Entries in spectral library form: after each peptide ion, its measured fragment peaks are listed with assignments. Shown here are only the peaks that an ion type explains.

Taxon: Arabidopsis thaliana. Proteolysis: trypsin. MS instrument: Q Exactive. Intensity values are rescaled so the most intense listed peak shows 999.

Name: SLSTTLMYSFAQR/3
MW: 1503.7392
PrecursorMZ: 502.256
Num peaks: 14
120.082 999 imm F
136.077 485 imm Y
158.094 55 y1-NH3
173.129 463 a2
175.120 213 y1
183.114 35 b2-H2O
201.125 232 b2
286.151 48 y2-NH3
303.179 41 y2
374.217 171 y3
521.286 179 y4
608.319 385 y5
771.383 292 y6
902.425 121 y7
How sure: 99%

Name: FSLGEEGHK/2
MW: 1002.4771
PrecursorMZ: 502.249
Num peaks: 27
120.082 999 imm F
129.103 206 y1-H2O
130.087 125 y1-NH3
147.114 195 y1
171.114 16 int LG
173.129 108 int SL-CO
183.114 117 int SL-H2O
201.125 164 int SL
207.114 401 a2
217.099 79 b2-H2O
235.109 218 b2
266.162 56 y2-H2O
284.175 93 y2
324.131 18 int EGH
330.183 41 b3-H2O
341.194 125 y3
385.197 64 y7++
428.715 17 y8++
452.227 57 y4-H2O
470.237 111 y4
599.283 64 y5
638.292 95 y6-H2O
656.303 627 y6
751.380 62 y7-H2O
769.388 374 y7
838.409 55 y8-H2O
856.419 330 y8
How sure: 99%